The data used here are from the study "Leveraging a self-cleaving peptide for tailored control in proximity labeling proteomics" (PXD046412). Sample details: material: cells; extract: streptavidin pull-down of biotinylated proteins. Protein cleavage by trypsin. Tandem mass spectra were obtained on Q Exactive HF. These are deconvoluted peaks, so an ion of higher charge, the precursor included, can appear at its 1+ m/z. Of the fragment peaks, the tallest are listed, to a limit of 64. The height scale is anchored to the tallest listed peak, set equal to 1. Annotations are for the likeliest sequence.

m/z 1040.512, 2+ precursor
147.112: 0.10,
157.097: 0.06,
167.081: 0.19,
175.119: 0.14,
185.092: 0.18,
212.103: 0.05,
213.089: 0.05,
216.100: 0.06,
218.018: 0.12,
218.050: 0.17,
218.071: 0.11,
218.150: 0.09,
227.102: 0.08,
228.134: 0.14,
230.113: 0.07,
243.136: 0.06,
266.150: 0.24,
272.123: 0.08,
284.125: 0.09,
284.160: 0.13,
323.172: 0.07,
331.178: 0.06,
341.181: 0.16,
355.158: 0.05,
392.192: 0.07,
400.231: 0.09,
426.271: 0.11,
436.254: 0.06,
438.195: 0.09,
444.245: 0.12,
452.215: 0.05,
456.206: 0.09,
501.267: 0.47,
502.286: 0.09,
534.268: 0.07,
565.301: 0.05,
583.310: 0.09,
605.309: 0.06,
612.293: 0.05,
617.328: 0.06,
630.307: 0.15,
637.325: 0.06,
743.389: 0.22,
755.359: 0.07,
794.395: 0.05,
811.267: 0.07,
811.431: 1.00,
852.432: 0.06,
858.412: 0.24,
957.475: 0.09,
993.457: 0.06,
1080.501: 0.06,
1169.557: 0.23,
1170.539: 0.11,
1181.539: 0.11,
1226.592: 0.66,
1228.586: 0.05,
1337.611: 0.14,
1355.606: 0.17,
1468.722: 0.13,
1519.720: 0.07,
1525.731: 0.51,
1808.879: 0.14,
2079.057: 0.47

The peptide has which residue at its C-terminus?
Lysine (K)

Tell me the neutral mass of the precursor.
The calculation (m/z − 1.00728) × 2 returns 2079.009 Da.

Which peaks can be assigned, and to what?
- y1 +K, 147.11
- y2 +A, 218.15
- y4 +PE, 444.25
- y5 +G, 501.27
- y6 +Q[Deamidated], 630.31
- y7 +L, 743.39
- y8 +D, 858.41
- y9 +V, 957.48
- y11 +PD, 1169.56
- y12 +G, 1226.59
- y13 +E, 1355.61
- y14 +L, 1468.72
- y15 +G, 1525.73
- y18 +PSV, 1808.88
- b3 +GDV, 272.12
- b5 +PS, 456.21
- b7 +VG, 612.29
- b14, 1337.61
- b5-H2O, 438.20
- int VG, 157.10
- int PS-H2O, 167.08
- int PS, 185.09
- int PE, 227.10
- int VPS-H2O, 266.15
- int EGP, 284.13
- int VPS, 284.16
- int PSVG, 341.18
- int GPEA, 355.16
- int PSVGLE, 583.31

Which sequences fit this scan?
- GDVPSVGLEGPDVDLQ[Deamidated]GPEAK (prob. 99%)

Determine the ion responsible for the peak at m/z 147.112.
The ion at m/z 147.112 is y1, corresponding to the last residue (K), charge 1+.

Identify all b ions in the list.
b3, b5, b7 and b14.

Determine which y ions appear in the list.
y1, y2, y4, y5, y6, y7, y8, y9, y11, y12, y13, y14, y15 and y18.

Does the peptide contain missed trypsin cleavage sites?
Zero.